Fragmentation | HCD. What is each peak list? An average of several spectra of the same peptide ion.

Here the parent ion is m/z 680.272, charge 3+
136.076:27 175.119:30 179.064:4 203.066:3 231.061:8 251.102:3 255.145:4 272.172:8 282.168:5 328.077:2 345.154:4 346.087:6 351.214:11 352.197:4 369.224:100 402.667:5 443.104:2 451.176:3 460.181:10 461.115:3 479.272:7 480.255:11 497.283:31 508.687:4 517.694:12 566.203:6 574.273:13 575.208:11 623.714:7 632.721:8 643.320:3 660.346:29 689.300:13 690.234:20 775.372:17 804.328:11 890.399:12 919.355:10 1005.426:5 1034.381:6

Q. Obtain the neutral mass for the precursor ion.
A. 2037.794 Da, found by subtracting 1.00728 from the m/z and multiplying the difference by 3.

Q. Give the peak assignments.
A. [(136.076, "Imm-Y"), (175.119, "y1"), (203.066, "internal DD-28"), (231.061, "internal DD"), (255.145, "y2-17"), (272.172, "y2"), (282.168, "b1"), (345.154, "b4^2"), (346.087, "internal DDD"), (351.214, "y3-18"), (352.197, "y3-17"), (369.224, "y3"), (402.667, "b5^2"), (451.176, "b6-18^2"), (460.181, "b6^2"), (461.115, "internal DDDD"), (479.272, "y4-18"), (480.255, "y4-17"), (497.283, "y4"), (508.687, "b7-18^2"), (517.694, "b7^2"), (566.203, "b8-18^2"), (574.273, "b3"), (575.208, "b8^2"), (623.714, "b9-18^2"), (632.721, "b9^2"), (643.320, "y5-17"), (660.346, "y5"), (689.300, "b4"), (690.234, "b10^2"), (775.372, "y6"), (804.328, "b5"), (890.399, "y7"), (919.355, "b6"), (1005.426, "y8"), (1034.381, "b7")]

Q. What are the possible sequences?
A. (itraq4)-HYEDDDDDDDYQPPR - 0.99